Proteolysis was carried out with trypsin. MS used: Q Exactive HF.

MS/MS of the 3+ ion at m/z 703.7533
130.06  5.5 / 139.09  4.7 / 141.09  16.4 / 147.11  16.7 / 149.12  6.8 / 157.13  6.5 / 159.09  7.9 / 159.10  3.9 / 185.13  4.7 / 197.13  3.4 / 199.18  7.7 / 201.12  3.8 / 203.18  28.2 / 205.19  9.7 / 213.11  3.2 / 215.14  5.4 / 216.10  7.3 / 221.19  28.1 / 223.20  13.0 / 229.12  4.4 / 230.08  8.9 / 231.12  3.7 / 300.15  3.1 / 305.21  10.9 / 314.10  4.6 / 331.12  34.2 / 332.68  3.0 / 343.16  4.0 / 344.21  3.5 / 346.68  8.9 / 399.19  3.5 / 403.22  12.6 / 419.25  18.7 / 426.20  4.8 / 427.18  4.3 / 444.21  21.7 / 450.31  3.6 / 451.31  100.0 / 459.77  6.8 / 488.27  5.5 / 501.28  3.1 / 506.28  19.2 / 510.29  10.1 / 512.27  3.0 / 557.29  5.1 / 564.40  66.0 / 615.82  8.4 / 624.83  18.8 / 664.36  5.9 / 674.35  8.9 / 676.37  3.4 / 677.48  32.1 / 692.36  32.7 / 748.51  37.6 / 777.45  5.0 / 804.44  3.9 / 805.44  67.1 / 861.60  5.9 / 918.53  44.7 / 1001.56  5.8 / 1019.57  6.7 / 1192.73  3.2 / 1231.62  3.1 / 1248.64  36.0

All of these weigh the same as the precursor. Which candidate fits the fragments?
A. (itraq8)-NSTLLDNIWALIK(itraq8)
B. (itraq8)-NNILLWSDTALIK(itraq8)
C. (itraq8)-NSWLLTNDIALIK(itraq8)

C, i.e. (itraq8)-NSWLLTNDIALIK(itraq8). b and y ions with a match: 6 for A, 5 for B and 12 for C.

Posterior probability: 0.99
Labelled peaks: {"451.31": "y1 +K(itraq8)", "564.40": "y2 +I", "677.48": "y3 +L", "748.51": "y4 +A", "861.60": "y5 +I", "419.25": "b1 +(itraq8)-N", "506.28": "b2 +S", "692.36": "b3 +W", "805.44": "b4 +L", "918.53": "b5 +L", "1019.57": "b6 +T", "1248.64": "b8 +ND", "488.27": "b2-H2O", "674.35": "b3-H2O", "1001.56": "b6-H2O", "1231.62": "b8-NH3", "664.36": "a3", "777.45": "a4", "157.13": "internal IA-CO", "185.13": "internal IA", "197.13": "internal LT-H2O", "201.12": "internal DI-CO", "215.14": "internal LT", "216.10": "internal TN", "229.12": "internal DI", "300.15": "internal DIA", "331.12": "internal TND", "159.09": "imm. W"}